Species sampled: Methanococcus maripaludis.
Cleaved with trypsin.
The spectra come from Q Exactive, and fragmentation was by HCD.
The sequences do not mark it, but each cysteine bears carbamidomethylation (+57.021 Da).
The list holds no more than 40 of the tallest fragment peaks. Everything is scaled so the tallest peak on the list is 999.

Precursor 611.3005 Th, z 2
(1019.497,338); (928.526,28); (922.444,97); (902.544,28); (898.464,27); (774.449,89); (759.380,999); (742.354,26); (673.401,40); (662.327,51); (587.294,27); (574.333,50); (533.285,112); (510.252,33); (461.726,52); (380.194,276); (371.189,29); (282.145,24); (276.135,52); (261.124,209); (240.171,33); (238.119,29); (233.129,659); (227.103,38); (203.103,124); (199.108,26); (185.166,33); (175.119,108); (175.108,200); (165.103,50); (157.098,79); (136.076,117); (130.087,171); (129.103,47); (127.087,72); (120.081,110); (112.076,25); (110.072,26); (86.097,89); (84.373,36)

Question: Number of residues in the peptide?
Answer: 10 residues long.

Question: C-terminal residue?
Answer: Arginine, symbol R.

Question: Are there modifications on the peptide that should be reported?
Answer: The answer is no.

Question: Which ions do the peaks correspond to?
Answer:
  175.119 y(1)
  533.285 y(4)
  662.327 y(5)
  759.380 y(6)
  380.194 y(6)^2+
  922.444 y(7)
  461.726 y(7)^2+
  1019.497 y(8)
  510.252 y(8)^2+
  203.103 b(2)
  742.354 y(6)-NH3
  371.189 y(6)-H2O^2+
  282.145 b(3)-H2O
  175.108 a(2)
  199.108 int TP
  227.103 int PE
  233.129 int PY-CO
  261.124 int PY
  136.076 imm Y

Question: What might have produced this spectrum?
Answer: TTPYPETAWR - 99%

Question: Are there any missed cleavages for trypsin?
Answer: None were missed.

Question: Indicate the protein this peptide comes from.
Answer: Pyruvate ferredoxin oxidoreductase beta subunit (porD, Q9P9E4), residues 52 to 61; it is shared, with other genes numbering 2.